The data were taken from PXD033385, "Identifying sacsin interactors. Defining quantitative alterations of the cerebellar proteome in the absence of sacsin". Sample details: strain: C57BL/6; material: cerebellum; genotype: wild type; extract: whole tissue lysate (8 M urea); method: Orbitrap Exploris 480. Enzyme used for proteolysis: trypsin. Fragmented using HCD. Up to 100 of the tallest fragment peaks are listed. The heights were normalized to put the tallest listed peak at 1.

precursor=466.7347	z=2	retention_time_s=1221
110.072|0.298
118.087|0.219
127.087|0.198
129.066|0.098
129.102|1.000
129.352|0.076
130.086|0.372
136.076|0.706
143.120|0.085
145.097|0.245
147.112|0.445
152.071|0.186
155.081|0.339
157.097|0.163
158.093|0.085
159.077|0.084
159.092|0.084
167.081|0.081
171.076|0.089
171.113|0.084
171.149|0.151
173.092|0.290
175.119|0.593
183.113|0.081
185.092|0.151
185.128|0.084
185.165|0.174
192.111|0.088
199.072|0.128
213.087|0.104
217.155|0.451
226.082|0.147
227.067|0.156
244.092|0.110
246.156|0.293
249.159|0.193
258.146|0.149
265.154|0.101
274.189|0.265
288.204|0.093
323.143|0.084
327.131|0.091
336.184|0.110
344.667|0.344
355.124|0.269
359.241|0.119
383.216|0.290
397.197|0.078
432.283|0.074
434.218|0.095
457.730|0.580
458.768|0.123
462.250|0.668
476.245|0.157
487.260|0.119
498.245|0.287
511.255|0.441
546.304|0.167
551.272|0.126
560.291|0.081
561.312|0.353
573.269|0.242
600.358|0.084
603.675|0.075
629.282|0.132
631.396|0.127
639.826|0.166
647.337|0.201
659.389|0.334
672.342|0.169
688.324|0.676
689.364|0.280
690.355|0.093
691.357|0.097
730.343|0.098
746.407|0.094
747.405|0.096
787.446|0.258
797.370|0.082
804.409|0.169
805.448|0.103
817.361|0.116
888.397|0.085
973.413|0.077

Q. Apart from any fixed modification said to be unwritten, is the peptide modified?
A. No.

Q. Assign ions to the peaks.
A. 462.250 = y4, 175.119 = y1, 457.730 = parent-18^2, 561.312 = y5, 246.156 = y2, 689.364 = y6, 355.124 = b3-17, 804.409 = y7, 672.342 = y6-17, 227.067 = b2-17, 226.082 = b2-18, 359.241 = y3, 244.092 = b2, 158.093 = y1-17

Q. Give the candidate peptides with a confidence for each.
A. QDQVCIAR, 99%

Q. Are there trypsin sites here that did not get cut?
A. No missed sites.

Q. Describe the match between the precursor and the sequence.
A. With a calculated m/z of 466.7346, the error comes to +0.3 ppm.

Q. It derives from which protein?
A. Eukaryotic peptide chain release factor GTP-binding subunit ERF3B (GSPT2, Q8IYD1, Homo sapiens), residues 578 to 585 (not unique: other genes encoding it, 3).